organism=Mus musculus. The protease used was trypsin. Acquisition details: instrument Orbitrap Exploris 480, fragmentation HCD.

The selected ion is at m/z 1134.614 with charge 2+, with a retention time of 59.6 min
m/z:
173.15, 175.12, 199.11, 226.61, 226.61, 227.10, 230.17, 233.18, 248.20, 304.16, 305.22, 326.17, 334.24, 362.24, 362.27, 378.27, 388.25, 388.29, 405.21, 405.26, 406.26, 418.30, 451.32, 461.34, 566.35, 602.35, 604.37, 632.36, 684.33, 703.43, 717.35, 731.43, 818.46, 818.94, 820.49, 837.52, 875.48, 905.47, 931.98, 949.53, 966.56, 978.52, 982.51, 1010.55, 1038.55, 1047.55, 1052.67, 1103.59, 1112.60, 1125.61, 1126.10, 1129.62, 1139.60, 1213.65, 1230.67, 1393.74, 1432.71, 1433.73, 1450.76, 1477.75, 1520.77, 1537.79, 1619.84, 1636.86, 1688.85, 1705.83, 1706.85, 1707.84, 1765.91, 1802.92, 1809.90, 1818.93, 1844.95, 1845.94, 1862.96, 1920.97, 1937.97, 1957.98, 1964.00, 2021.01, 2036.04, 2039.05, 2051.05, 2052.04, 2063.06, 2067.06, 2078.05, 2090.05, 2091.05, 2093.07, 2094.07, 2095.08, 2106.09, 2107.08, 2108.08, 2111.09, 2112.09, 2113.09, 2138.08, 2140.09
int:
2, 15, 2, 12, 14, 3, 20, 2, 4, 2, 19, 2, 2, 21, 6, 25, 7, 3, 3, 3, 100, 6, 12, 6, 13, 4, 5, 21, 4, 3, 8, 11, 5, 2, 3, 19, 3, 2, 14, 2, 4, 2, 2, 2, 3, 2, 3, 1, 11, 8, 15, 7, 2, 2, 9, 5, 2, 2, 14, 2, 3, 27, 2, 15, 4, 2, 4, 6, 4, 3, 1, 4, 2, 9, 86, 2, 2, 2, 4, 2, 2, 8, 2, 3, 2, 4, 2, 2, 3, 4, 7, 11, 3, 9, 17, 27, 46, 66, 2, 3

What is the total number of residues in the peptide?
The peptide is 14 residues long.

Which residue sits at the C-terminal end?
The residue is arginine (R).

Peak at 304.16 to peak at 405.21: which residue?
Peak-to-peak difference 101.05; matches threonine (T), residue mass 101.05.

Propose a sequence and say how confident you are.
[+304.2071]-TPEVSGYTYEK[+304.2071]TER
How sure: near certain

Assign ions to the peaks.
y1 = 175.12; y2 = 304.16; y3 = 405.21; y4 = 837.52; y5 = 966.56; y6 = 1129.62; y7 = 1230.67; y8 = 1393.74; y9 = 1450.76; y10 = 1537.79; y11 = 1636.86; y11^2 = 818.94; y12 = 1765.91; y13 = 1862.96; y13^2 = 931.98; b1 = 406.26; b3 = 632.36; b4 = 731.43; b5 = 818.46; b6 = 875.48; b7 = 1038.55; b8 = 1139.60; b13^2 = 1047.55; y4-NH3 = 820.49; y5-NH3 = 949.53; y6-NH3 = 1112.60; y7-NH3 = 1213.65; y9-NH3 = 1433.73; y10-NH3 = 1520.77; y11-NH3 = 1619.84; y13-H2O = 1844.95; y13-NH3 = 1845.94; a1 = 378.27; a3 = 604.37; a4 = 703.43; a7 = 1010.55; prec-H2O^2 = 1125.61; prec-NH3^2 = 1126.10; internal-PE-CO = 199.11; internal-PE = 227.10; internal-PEV = 326.17; cleaved tag = 305.22

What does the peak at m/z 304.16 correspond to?
m/z 304.16 corresponds to y2, i.e. the last 2 residues (ER), charge 1+.

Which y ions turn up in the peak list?
y1, y2, y3, y4, y5, y6, y7, y8, y9, y10, y11, y12 and y13.

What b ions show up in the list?
b1, b3, b4, b5, b6, b7, b8 and b13.

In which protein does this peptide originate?
Microtubule-associated protein 1B (Map1b, P14873), residues 1962 to 1975.